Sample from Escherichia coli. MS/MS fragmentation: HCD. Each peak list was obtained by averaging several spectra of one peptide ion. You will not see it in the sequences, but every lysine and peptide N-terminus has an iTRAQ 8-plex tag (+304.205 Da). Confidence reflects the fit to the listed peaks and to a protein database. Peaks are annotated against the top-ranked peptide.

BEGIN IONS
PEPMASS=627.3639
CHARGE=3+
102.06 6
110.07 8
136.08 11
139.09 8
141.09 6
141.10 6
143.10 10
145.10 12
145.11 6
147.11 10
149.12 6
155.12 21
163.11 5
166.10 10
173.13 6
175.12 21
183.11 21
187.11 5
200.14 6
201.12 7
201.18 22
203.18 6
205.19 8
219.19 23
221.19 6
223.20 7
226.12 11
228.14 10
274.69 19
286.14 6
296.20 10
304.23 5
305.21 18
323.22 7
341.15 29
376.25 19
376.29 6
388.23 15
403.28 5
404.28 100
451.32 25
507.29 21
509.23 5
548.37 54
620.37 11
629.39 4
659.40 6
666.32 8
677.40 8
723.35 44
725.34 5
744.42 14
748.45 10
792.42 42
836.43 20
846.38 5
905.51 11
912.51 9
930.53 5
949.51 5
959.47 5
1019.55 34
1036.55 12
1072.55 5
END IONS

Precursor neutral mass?
Multiplying (m/z − 1.00728) by 3 gives a neutral mass of 1879.070 Da.

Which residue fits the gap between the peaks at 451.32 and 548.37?
gap=97.05; residue=proline (P); residue mass=97.05

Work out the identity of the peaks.
y1 (451.32), y2 (548.37), y2 2+ (274.69), y4 (748.45), b1 (376.25), b2 (507.29), b3 (620.37), b5 (792.42), b6 (905.51), b7 (1019.55), y3-H2O (659.40), internal LGD (286.14), imm(E) (102.06), whole tag (305.21)

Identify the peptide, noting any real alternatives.
* AMLGDLNIAEPK (99%)

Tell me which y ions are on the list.
y1, y2 and y4.